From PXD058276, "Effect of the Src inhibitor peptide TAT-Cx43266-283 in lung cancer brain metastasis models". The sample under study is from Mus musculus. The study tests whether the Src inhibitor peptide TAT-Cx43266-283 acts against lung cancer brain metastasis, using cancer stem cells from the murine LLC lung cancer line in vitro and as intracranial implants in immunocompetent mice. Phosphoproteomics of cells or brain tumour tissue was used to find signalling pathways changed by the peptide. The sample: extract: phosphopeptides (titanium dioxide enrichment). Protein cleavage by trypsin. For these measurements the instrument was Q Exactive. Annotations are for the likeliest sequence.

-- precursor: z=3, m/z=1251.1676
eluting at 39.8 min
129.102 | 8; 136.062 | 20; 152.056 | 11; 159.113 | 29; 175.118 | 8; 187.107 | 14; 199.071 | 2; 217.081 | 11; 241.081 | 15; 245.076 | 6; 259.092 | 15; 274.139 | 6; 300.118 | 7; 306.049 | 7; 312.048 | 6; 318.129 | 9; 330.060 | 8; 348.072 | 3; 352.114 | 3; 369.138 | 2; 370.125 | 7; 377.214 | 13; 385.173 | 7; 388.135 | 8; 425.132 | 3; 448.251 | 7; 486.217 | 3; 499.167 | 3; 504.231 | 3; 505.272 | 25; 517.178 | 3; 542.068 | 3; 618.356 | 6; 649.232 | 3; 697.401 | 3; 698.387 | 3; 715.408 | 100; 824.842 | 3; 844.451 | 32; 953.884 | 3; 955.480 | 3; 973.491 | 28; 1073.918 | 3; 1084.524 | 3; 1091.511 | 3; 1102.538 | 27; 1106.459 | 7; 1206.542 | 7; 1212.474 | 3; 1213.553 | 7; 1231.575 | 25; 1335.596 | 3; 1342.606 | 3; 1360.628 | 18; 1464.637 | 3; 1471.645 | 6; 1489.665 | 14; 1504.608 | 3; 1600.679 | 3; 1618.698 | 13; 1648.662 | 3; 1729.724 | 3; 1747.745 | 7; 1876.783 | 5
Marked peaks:
159.113,a(2)
175.118,y(1)
187.107,b(2)
199.071,int. SE-H2O
217.081,int. SE
241.081,int. EE-H2O
245.076,int. ED
259.092,int. EE
274.139,b(3)
300.118,int. SET-H2O
318.129,int. SET
370.125,int. EEE-H2O
377.214,y(3)
385.173,b(4)-H2O
388.135,int. EEE
448.251,y(4)
486.217,b(5)-H2O
504.231,b(5)
505.272,y(5)
517.178,int. EEEE
618.356,y(6)
697.401,y(7)-H2O
698.387,y(7)-NH3
715.408,y(7)
824.842,b(15)-H3PO4 2+
844.451,y(8)
953.884,b(17)-H3PO4 2+
955.480,y(9)-H2O
973.491,y(9)
1084.524,y(10)-H2O
1091.511,b(10)
1102.538,y(10)
1206.542,b(11)
1213.553,y(11)-H2O
1231.575,y(11)
1335.596,b(12)
1342.606,y(12)-H2O
1360.628,y(12)
1464.637,b(13)
1471.645,y(13)-H2O
1489.665,y(13)
1600.679,y(14)-H2O
1618.698,y(14)
1648.662,b(15)-H3PO4
1729.724,y(15)-H2O
1747.745,y(15)
1876.783,y(16)
Best hit: SVSETSEDKKDEES[+79.9663]DEEEEEEEEEEPLGATTR
Probability: 99%
Other possibilities: none in contention
Molecular formula: C145H228N37O77P
Explained intensity: 85%
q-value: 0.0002
Organism: Mus musculus
Neutral mass: 3750.481 Da
Order not shown by the fragments: S1-V2, E4-T5, S6-K10, S14-E16